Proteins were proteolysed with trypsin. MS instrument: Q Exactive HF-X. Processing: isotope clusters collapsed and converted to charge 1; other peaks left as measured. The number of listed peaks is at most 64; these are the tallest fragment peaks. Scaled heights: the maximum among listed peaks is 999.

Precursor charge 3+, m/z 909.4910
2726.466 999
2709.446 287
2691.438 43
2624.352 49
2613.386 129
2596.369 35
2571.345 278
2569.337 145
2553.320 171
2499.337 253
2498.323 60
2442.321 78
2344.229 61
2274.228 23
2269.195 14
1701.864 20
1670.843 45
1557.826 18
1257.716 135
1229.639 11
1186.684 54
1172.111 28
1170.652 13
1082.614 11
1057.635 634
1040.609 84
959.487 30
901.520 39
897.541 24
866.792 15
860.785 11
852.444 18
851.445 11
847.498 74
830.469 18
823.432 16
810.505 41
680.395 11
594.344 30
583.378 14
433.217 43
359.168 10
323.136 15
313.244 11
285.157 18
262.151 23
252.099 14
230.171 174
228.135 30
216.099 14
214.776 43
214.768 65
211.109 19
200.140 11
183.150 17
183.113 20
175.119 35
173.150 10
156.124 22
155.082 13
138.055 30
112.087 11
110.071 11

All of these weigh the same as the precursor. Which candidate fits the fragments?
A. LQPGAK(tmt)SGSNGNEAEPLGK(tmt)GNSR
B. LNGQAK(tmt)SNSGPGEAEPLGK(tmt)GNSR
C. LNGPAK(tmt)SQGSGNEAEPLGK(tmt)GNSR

C fits best. Count of matched b and y ions: 9 for A, 12 for B and 19 for C.

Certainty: near certain, 99%
Labelled peaks:
imm(R-NH3): 112.087
y1: 175.119
a2: 200.140
b2-NH3: 211.109
b2: 228.135
tag ion: 230.171
y2: 262.151
b3: 285.157
y3-NH3: 359.168
y4: 433.217
GPAK(tmt) internal: 583.378
b6: 810.505
y6-NH3: 830.469
y6: 847.498
y15(2+): 851.445
b7: 897.541
y8-NH3: 1040.609
y8: 1057.635
b9: 1082.614
y9: 1186.684
y10: 1257.716
y13: 1557.826
y15: 1701.864
y18: 2274.228
y20: 2442.321
y21: 2499.337
y22-NH3: 2596.369
y22: 2613.386
precursor: 2726.466